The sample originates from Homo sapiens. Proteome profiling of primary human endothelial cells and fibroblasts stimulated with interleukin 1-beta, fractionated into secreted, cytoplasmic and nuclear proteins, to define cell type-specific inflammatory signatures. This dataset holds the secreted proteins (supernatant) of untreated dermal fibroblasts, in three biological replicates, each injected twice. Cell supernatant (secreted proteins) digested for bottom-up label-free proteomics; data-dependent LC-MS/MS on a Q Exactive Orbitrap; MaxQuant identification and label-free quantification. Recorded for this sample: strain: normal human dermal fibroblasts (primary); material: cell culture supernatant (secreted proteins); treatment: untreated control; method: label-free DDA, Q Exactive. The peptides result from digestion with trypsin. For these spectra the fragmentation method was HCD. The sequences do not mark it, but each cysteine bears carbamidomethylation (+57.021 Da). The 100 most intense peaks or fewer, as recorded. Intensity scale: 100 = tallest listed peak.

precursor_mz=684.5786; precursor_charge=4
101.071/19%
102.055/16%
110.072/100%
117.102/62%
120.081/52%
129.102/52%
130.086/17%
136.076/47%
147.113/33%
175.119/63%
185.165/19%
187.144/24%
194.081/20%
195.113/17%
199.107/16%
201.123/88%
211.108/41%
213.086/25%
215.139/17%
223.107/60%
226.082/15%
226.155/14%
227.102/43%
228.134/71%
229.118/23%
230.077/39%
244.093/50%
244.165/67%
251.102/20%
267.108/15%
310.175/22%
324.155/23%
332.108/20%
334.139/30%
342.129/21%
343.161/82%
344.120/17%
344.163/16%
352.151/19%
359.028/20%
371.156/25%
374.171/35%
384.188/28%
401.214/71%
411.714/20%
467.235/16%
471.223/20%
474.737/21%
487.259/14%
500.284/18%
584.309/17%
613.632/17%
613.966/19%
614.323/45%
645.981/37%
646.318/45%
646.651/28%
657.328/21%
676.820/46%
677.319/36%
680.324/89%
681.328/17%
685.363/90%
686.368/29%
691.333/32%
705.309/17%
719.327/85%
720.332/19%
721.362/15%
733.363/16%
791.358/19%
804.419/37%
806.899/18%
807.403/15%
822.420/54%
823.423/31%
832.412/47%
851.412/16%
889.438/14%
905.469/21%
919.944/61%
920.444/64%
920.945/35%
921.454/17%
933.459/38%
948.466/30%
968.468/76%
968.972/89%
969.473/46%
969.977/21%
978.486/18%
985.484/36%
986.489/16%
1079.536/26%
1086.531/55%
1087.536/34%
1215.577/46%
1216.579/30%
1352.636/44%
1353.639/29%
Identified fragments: 175.119 y1+ | 401.214 y3+ | 500.284 y4+ | 614.323 y5+ | 822.420 y7+ | 411.714 y7++ | 985.484 y8+ | 1086.531 y9+ | 1215.577 y10+ | 1352.636 y11+ | 676.820 y11++ | 733.363 y12++ | 806.899 y13++ | 919.944 y15++ | 613.632 y15+++ | 968.468 y16++ | 645.981 y16+++ | 228.134 b2+ | 343.161 b3+ | 384.188 y3-NH3+ | 211.108 b2-NH3+ | 195.113 PP internal | 199.107 PE-CO internal | 201.123 DI-CO internal | 227.102 PE internal | 229.118 DI internal | 230.077 ND internal | 244.093 QD internal | 267.108 HE internal | 324.155 PPE internal | 344.120 NDN internal | 374.171 PEF internal | 471.223 PPEF internal | 487.259 PEFL internal | 584.309 PPEFL internal | 721.362 PPEFLH internal | 101.071 immonium Q | 102.055 immonium E | 110.072 immonium H | 120.081 immonium F | 136.076 immonium Y | 344.163 b3+ isotope | 613.966 y15+++ isotope | 646.318 y16+++ isotope | 646.651 y16+++ 2nd isotope | 677.319 y11++ isotope | 807.403 y13++ isotope | 823.423 y7+ isotope | 920.444 y15++ isotope | 920.945 y15++ 2nd isotope | 921.454 y15++ 3rd isotope | 968.972 y16++ isotope | 969.473 y16++ 2nd isotope | 969.977 y16++ 3rd isotope | 986.489 y8+ isotope | 1087.536 y9+ isotope | 1216.579 y10+ isotope | 1353.639 y11+ isotope
Putative peptide: VQDINDNPPEFLHETYHANVPER picked at isotope +1
Conf.: 0.90
Also possible: -
Chemical formula: C120H176N34O40
Cleavages seen: 15 of 22
Protein: Cadherin-11 (CDH11, P55287)
Residues: 149-171
Measured neutral mass: 2734.285 Da (M+1 peak)
Residues whose order the peaks leave open: V1-Q2, I4-N7, P9-E10, H17-A18, P21-E22